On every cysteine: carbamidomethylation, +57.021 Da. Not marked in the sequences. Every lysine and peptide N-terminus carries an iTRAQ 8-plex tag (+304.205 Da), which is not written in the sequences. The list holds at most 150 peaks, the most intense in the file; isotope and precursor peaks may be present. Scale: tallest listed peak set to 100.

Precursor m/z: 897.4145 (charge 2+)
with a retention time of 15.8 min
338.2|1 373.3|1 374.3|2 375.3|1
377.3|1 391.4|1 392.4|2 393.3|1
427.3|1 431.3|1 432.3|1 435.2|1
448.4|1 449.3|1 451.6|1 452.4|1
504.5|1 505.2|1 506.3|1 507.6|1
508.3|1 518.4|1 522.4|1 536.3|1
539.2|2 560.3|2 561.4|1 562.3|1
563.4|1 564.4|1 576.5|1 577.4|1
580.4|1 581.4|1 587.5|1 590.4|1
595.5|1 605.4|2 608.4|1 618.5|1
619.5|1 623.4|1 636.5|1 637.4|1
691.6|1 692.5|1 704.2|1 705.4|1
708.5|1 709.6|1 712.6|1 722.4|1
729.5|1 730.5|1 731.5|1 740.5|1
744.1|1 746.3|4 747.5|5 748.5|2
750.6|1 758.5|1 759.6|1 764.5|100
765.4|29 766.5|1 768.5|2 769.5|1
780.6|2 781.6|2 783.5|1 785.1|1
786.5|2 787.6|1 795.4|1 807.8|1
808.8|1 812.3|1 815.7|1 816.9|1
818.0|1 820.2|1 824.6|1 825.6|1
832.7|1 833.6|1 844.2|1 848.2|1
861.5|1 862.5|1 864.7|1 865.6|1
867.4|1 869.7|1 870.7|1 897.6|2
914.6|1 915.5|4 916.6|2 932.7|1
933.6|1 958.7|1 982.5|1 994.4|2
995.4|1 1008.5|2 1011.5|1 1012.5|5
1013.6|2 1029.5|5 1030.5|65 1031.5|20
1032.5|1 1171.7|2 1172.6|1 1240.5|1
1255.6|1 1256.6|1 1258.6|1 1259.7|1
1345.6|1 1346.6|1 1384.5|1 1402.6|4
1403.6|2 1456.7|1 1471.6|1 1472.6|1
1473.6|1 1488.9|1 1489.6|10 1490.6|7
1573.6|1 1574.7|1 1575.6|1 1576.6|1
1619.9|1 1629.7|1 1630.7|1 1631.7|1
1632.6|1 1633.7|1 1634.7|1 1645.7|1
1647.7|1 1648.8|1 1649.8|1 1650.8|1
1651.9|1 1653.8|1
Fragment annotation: {"764.5": "y6", "1008.5": "y8 +ED", "1402.6": "y12", "392.4": "b1 +S", "786.5": "b5", "915.5": "b6 +E", "1030.5": "b7 +D", "746.3": "y6-H2O", "747.5": "y6-NH3", "1012.5": "b7-H2O", "748.5": "y6-NH3 13C", "765.4": "y6 13C", "787.6": "b5 13C", "916.6": "b6 13C", "1013.6": "b7-H2O 13C", "1031.5": "b7 13C", "1403.6": "y12 13C"}
Candidate: SGSSYEDPQSNYR - firm
Error: -1.5 ppm | Matched intensity: 68% | Cleavages seen: 4 of 12 | Neutral mass: 1792.814 Da | Residues the ladder does not order: G2-Y5, P8-R13

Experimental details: Taxonomy: Rattus rattus. Conditions of this sample: material: INS-1E insulinoma cells; strain: INS-1E. Cleaved with trypsin. The mass spectrometer used was LTQ Orbitrap Velos, with CID as the fragmentation method. MS2 resolution: low (0.5 m/z tolerance).